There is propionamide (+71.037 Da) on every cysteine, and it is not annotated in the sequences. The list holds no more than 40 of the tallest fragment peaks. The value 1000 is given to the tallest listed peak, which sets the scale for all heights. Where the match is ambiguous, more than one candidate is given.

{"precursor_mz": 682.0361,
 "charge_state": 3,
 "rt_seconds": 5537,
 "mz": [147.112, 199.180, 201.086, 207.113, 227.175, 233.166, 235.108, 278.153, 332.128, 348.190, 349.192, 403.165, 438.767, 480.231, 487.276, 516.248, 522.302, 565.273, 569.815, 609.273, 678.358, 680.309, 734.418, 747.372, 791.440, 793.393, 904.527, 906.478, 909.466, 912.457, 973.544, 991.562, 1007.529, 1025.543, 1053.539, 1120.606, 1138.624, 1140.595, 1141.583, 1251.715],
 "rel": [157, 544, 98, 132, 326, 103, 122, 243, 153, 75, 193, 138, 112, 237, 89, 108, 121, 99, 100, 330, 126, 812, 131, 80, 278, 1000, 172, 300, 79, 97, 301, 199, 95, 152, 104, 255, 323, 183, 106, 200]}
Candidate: LLIEHQGISFLLAEMAMK (confidence 0.99)
Modifications: none
Elemental formula: C93H154N22O25S2
Monoisotopic mass: 2043.0897 Da
Precursor mass error: -1.6 ppm
Explained intensity: 84%
Backbone bonds with an ion: 13 of 17
From protein: Medium-chain specific acyl-CoA dehydrogenase, mitochondrial (ACADM, Q3SZB4)
Residues: 312-329
Precursor neutral mass: 2043.086 Da
Assignments: y1+ at 147.112; a2+ at 199.180; internal AE at 201.086; internal SF-CO at 207.113; b2+ at 227.175; internal SF at 235.108; y2+ at 278.153; internal AEM at 332.128; internal ISF at 348.190; y3+ at 349.192; internal AEMA at 403.165; y4+ at 480.231; b9-H2O++ at 487.276; b10++ at 569.815; y5+ at 609.273; y6+ at 680.309; b6+ at 734.418; b7+ at 791.440; y7+ at 793.393; b8+ at 904.527; y8+ at 906.478; y16++ at 909.466; b9-H2O+ at 973.544; b9+ at 991.562; y9+ at 1053.539; b10-H2O+ at 1120.606; b10+ at 1138.624; b11+ at 1251.715

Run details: Taxon: Bos taurus. Conditions of this sample: strain: German Holstein; material: kidney cortex and medulla; medium: total mixed ration, 15% crude protein. The proteins were cleaved with trypsin. Instrument: Q Exactive HF.